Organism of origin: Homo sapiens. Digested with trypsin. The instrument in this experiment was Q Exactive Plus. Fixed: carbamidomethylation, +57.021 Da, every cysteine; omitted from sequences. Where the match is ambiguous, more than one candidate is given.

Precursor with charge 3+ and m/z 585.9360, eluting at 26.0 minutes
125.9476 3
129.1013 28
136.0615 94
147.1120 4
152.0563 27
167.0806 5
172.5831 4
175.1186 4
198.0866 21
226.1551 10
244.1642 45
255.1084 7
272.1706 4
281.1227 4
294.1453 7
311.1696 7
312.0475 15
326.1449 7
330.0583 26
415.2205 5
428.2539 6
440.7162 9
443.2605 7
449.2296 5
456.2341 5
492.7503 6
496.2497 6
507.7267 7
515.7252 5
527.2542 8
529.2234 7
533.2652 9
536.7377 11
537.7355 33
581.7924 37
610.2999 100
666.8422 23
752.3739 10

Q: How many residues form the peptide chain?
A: Residues: 16.

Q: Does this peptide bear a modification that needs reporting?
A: Yes, phosphorylation on S3.

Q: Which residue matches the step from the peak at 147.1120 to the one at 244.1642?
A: Subtraction gives 97.0522, which matches the residue mass of proline (P) (97.0528).

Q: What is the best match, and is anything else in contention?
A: AGS(ph)QLGPGYQHHAQPK
How sure: near certain

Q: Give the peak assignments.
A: 147.1120 y1; 244.1642 y2; 443.2605 y4; 533.2652 y9²⁺; 581.7924 y10²⁺; 610.2999 y11²⁺; 666.8422 y12²⁺; 129.1013 y1-H2O; 226.1551 y2-H2O; 198.0866 b3-H3PO4; 326.1449 b4-H3PO4; 496.2497 b6-H3PO4